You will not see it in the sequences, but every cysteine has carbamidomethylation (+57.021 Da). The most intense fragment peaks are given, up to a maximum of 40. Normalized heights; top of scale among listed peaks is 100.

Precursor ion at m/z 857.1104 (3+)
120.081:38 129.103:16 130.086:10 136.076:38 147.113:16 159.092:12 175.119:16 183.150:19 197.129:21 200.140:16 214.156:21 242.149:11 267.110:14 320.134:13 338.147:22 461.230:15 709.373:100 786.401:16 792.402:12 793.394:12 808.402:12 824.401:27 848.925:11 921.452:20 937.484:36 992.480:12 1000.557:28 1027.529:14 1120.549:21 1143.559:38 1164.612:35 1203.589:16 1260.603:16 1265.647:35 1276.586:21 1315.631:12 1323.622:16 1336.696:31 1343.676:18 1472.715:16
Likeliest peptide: EHAMPLLEAQLATGGIIDPVNSHR
Reliability: secure
Theoretical neutral mass: 2568.3119 Da
Error: -1.0 ppm
Backbone bonds with an ion: 13 of 23
Protein: Plectin isoform X1 (plecb, A0A8M9PDC8)
Position in protein: 4847-4870
Organism: Danio rerio
Measured neutral mass: 2568.309 Da
Stretches of unproven order: E1-H2, M4-L7, G14-I16, P19-H23
Fragment matches:
y6: 709.373
y8: 937.484
y11: 1164.612
y12: 1265.647
y13: 1336.696
y7: 824.401
b3: 338.147
internal-PV: 197.129
internal-QL-28: 214.156
b10: 1120.549
b8: 921.452
y1: 175.119
b8^2: 461.230
b2: 267.110
b3-18: 320.134
b9: 992.480
b7: 792.402
b16-17^2: 808.402
internal-QL: 242.149

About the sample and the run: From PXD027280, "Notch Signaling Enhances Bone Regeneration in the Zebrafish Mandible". Organism of origin: Danio rerio. Protease used: trypsin. The instrument was Q Exactive HF. Fragments with a clear isotope pattern were recalculated as singly charged ions.